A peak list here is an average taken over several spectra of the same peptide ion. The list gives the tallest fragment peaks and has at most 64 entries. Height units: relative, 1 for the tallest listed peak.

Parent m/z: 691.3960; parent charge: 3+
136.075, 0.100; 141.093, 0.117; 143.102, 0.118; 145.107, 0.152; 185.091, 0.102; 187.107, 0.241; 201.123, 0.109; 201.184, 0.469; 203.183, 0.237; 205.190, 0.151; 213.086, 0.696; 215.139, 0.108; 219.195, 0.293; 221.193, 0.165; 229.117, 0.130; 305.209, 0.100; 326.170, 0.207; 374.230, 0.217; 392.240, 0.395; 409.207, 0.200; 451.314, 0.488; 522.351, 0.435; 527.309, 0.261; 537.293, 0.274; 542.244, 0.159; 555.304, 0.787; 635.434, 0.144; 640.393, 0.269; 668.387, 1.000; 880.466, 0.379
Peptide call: (+304.21)-SYLPDLTDVELAK(+304.21)
Match probability: 0.99
Mods: an iTRAQ 8-plex tag on the N-terminus and an iTRAQ 8-plex tag on K13
Bonds covered: 7 of 12
Protein match: Ribulose bisphosphate carboxylase small subunit 1B, chloroplastic (RBCS-1B, P10796)
Location: 71-83
Taxon: Arabidopsis thaliana
Fragment annotation: 451.31: y_1, 522.35: y_2, 635.43: y_3, 392.24: b_1, 555.30: b_2, 668.39: b_3, 880.47: b_5, 374.23: y_4-NH3^2, 537.29: b_2-H2O, 527.31: a_2, 640.39: a_3, 185.09: internal PD-CO, 201.12: internal DL-CO, 213.09: internal PD, 215.14: internal LT, 229.12: internal DL, 326.17: internal LPD, 542.24: internal PDLTD, 136.08: imm Y, 305.21: tag ion

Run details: Sample origin: Arabidopsis thaliana. Which fragmentation method? HCD.